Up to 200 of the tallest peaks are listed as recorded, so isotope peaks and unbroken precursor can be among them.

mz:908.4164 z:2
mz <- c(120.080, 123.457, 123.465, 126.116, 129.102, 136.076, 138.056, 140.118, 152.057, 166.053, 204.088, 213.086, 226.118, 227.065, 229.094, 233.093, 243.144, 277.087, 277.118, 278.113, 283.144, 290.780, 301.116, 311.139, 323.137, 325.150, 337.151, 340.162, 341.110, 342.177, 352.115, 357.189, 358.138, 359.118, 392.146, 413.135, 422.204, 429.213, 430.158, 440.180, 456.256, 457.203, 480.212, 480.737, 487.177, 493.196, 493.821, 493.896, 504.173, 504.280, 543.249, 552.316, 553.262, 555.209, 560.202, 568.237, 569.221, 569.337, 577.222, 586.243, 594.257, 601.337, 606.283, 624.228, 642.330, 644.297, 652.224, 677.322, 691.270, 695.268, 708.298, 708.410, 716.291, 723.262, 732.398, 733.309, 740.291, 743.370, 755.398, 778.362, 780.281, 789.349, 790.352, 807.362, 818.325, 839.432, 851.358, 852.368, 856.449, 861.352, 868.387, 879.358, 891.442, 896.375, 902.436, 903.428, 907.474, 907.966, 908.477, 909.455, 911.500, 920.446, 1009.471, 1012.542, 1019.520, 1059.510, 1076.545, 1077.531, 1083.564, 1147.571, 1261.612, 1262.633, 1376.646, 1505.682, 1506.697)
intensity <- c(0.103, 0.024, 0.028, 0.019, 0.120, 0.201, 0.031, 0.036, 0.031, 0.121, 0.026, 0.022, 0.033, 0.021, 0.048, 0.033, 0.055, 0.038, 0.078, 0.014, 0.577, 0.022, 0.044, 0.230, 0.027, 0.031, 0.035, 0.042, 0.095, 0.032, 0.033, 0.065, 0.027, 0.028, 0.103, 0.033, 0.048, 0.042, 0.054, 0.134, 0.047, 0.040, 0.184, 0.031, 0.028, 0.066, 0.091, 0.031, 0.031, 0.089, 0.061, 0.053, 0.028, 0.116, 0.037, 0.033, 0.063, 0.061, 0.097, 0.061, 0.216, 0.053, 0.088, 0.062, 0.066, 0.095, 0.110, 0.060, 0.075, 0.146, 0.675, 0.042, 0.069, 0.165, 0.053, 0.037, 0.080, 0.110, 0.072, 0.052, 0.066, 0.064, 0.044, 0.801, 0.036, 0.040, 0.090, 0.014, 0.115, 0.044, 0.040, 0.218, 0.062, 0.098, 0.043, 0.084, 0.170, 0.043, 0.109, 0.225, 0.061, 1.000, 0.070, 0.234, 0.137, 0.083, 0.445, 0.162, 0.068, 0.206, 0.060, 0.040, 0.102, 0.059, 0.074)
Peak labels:
120.080: F immonium
136.076: Y immonium
166.053: y1
229.094: internal NN
243.144: internal NK
277.087: y2-H2O
277.118: internal FE
283.144: a2
301.116: internal DNA
311.139: b2
341.110: internal EDN-H2O
342.177: internal NAGV
352.115: y3
357.189: internal NNK
359.118: internal EDN
392.146: internal FED
430.158: internal EDNA
440.180: b3
456.256: internal VNNK
480.212: y4
555.209: b4
577.222: y5-NH3
594.257: y5
644.297: y6-CH4SO
652.224: b5-NH3
691.270: y6-NH3
708.298: y6
723.262: b6-NH3
740.291: b6
743.370: y7-CH4SO
780.281: b7-NH3
789.349: y7-H2O
790.352: y7-H2O+i
807.362: y7
856.449: y8-CH4SO
868.387: a8
879.358: b8-NH3
896.375: b8
902.436: y8-H2O
903.428: y8-NH3
920.446: y8
1009.471: b9
1012.542: y10-CH4SO
1019.520: y9
1059.510: y10-NH3
1076.545: y10
1147.571: y11
1261.612: y12
1376.646: y13
1505.682: y14
1506.697: y14+i
Ranked matches:
1. YFEDNAGVIVNNKGEM(ox) (99%)
Formula: C78H118N20O28S; Calculated mass: 1814.8145 Da; Error: +2.1 ppm; From protein: Large ribosomal subunit protein uL14 (RPL23, P62829); Position in protein: 97-112; Organism: Homo sapiens; Residues whose order the peaks leave open: Y1-F2, G14-E15

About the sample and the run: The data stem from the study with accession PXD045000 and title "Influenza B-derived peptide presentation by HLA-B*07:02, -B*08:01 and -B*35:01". The sample analysed here came from Homo sapiens. No protease step here; the peptides were measured undigested. Analysis was carried out on Q Exactive.